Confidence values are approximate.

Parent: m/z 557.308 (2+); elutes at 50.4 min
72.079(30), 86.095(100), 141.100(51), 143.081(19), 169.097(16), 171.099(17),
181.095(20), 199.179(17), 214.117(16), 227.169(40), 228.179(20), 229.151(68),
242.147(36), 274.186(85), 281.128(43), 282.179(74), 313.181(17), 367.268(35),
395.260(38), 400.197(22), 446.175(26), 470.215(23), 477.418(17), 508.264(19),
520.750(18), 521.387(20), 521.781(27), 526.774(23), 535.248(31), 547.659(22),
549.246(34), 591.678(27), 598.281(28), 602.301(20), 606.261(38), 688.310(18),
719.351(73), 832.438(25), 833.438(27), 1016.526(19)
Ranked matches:
1. APLIIGC[Carbamidomethyl]DVR | strong, 95%
PTMs: carbamidomethylation on C7 | Chemical formula: C48H84N14O14S | Matched intensity: 50% | Bond coverage: 7 of 9 | Order not fixed by the main ion series: C7-D8, V9-R10
Peaks accounted for:
Imm-V 72.079
Imm-L/I 86.095
a2 141.100
b2 169.097
y2 274.186
b3 282.179
a4 367.268
b4 395.260
y9++ 521.781
y4 549.246
y5 606.261
y6 719.351
y7 832.438
y7 iso1 833.438

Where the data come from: The sample was taken from Morus alba. Sample details: material: suspension culture cells; extract: total protein, phenol extraction, tryptic digest; treatment: control (unelicited); time: 72 h. Digestion of the proteins employed trypsin. How were the spectra acquired? On 6550 iFunnel Q-TOF LC/MS, using CID.